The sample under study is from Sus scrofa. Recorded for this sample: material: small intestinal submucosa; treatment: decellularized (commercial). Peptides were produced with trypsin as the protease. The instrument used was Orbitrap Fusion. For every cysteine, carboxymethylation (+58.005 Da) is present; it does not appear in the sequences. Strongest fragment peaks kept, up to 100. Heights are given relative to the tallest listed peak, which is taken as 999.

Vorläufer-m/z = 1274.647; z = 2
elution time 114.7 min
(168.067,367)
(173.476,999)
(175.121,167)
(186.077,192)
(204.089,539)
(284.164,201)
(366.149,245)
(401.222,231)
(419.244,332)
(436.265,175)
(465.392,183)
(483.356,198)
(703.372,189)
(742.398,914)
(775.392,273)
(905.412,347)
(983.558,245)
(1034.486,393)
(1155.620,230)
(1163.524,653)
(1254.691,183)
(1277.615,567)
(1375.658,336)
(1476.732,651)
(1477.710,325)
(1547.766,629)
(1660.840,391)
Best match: LSTVASTDILATVLEEM(diox)PPFPER, probability 0.40 or something else, probability 0.60
Neutral mass: 2547.279 Da
Annotated peaks:
742.40 y6
1163.52 y9
1476.73 y12
1547.77 y13
1034.49 y8
1660.84 y14
905.41 y7
1375.66 y11
775.39 b8
983.56 b10-H2O
401.22 y3
1155.62 b12-H2O
284.16 b3-H2O
1254.69 b13-H2O
175.12 y1